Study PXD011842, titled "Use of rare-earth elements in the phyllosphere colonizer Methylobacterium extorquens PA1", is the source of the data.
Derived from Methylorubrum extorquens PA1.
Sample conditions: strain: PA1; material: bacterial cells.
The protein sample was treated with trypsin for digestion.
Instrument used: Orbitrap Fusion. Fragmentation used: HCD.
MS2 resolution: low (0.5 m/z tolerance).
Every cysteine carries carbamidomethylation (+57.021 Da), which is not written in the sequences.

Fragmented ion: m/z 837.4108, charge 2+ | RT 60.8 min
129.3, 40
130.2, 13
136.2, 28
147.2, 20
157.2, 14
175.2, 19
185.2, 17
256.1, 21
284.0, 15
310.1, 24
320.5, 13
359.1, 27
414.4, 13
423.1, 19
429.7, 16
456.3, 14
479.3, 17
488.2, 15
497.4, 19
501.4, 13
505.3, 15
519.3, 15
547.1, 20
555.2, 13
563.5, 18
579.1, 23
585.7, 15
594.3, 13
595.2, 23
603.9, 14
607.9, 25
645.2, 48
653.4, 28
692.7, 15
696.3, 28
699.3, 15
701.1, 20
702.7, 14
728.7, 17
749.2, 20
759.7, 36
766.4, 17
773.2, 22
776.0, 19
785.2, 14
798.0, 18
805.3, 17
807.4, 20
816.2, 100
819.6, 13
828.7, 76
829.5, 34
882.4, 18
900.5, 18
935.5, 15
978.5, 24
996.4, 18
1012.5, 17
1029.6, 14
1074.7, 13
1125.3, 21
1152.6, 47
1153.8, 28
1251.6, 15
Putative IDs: {"(+43.01)-LVEHGVNADTGDLYK": 0.80}
Observed mass: 1672.807 Da
Fragment ions: Y immonium = 136.2 | y1 = 147.2 | b1 = 157.2 | b2 = 256.1 | y2 = 310.1 | y3 = 423.1 | y5 = 595.2 | y12++ = 645.2 | y6 = 696.3 | y14++ = 759.7 | precursor-H2O++ = 828.7 | y8 = 882.4 | b9 = 978.5 | y9 = 996.4 | y11 = 1152.6 | b12 = 1251.6